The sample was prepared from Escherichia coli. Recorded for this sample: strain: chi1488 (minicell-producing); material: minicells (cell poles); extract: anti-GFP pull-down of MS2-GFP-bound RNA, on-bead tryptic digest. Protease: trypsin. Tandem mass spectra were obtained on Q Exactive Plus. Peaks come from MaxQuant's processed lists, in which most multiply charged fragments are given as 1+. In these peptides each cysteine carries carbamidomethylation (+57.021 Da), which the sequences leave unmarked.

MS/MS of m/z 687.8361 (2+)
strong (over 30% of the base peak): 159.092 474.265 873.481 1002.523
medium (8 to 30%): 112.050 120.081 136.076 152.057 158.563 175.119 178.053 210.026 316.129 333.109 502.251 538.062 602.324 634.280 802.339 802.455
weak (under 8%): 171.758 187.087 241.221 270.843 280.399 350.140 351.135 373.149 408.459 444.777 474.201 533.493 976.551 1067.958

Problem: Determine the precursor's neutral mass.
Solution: Applying (m/z − 1.00728) × 2 yields 1373.658 Da.

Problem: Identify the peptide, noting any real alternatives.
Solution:
* ADWEASLQGLER (prob. 99%)

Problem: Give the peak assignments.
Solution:
y(1) 175.119
y(4) 474.265
y(5) 602.324
y(8) 873.481
y(9) 1002.523
b(3) 373.149
internal-WE 316.129
internal-WEAS 474.201
imm(W) 159.092

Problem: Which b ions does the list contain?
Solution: b3.

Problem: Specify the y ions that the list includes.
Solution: y1, y4, y5, y8 and y9.

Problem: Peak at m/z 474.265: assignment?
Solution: m/z 474.265 is due to y(4), that is, the last 4 residues (GLER), charge 1+.

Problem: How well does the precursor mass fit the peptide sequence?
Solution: The calculated m/z equals 687.8360; accordingly, the error equals +0.1 ppm.